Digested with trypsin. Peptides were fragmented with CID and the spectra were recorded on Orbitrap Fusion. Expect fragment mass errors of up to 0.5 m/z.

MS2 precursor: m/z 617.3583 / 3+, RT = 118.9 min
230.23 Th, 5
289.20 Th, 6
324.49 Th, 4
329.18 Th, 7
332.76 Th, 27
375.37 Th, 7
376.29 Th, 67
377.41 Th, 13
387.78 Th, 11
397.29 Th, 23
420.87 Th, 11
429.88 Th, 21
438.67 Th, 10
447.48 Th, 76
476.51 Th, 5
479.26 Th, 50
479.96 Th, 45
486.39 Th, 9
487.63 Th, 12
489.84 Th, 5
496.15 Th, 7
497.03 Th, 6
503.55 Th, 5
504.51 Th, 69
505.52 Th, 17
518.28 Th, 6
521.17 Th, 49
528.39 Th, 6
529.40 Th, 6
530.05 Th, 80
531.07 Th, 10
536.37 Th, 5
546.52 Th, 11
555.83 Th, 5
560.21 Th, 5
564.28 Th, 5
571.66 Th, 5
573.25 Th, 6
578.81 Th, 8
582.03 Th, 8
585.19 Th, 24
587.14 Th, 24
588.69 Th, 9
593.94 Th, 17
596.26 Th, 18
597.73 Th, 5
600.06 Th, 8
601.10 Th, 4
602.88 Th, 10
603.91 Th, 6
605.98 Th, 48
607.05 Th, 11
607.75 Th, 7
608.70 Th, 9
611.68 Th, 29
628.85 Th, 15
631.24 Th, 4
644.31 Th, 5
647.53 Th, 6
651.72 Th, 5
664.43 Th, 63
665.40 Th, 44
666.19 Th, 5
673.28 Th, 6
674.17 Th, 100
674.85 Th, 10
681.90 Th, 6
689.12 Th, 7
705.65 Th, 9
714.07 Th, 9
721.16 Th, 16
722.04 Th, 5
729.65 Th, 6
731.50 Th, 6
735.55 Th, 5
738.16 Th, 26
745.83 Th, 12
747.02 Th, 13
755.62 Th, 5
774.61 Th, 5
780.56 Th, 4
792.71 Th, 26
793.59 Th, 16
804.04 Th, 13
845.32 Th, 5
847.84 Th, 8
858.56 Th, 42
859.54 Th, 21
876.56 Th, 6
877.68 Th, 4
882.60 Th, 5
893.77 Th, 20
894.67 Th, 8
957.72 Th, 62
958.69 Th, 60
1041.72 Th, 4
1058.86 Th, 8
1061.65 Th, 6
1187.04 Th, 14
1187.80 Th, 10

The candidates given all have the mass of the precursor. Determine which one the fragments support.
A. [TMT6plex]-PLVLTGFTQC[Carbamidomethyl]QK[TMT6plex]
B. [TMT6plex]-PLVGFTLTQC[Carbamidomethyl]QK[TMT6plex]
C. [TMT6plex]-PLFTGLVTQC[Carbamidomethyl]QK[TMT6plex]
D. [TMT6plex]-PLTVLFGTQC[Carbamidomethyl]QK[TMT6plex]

C
Matches among the b and y ions: 13 for A, 13 for B, 16 for C and 12 for D.

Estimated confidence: very strong, 99%
Matched peaks: 332.76 y3(2+), 376.29 y1, 377.41 y1 M+1, 420.87 b6-H2O(2+), 429.88 b6(2+), 447.48 y5(2+), 479.26 b7(2+), 486.39 y2-H2O, 504.51 y2, 505.52 y2 M+1, 521.17 b8-H2O(2+), 530.05 b8(2+), 582.03 y8(2+), 585.19 b9-H2O(2+), 593.94 b9(2+), 611.68 parent-H2O(3+), 664.43 y3, 674.17 b10(2+), 738.16 b11(2+), 792.71 y4, 793.59 y4 M+1, 858.56 b6, 859.54 b6 M+1, 876.56 y5-NH3, 877.68 y5-NH3 M+1, 893.77 y5, 894.67 y5 M+1, 957.72 b7, 1058.86 b8